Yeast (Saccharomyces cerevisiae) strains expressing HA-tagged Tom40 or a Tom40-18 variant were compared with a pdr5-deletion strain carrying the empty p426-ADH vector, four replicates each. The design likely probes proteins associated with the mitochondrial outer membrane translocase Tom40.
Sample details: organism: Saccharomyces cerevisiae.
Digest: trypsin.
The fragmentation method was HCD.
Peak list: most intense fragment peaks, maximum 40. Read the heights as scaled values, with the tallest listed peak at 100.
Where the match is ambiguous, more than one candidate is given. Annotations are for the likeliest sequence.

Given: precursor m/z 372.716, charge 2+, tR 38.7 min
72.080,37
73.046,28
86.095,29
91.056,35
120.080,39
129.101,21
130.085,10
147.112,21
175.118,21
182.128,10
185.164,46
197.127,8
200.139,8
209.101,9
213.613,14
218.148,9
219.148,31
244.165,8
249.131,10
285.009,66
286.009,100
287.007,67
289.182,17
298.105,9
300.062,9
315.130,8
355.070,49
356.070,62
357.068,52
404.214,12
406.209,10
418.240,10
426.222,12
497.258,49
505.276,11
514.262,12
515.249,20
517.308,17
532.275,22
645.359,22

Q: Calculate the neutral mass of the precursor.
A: The value is 743.417 Da, the product of (m/z − 1.00728) and 2.

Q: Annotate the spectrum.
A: 147.112 (y1), 218.148 (y2), 289.182 (y3), 404.214 (y4), 532.275 (y5), 645.359 (y6), 129.101 (y1-H2O), 130.085 (y1-NH3), 200.139 (y2-H2O), 514.262 (y5-H2O), 515.249 (y5-NH3), 185.164 (a2), 315.130 (int(QDA)), 72.080 (V immonium), 86.095 (L/I immonium)

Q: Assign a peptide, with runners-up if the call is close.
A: {"VLQDAAK": "confident, 99%"}

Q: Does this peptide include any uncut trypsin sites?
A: No, none.

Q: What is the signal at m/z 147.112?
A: Assignment for m/z 147.112: y1, i.e. the last residue (K), charge 1+.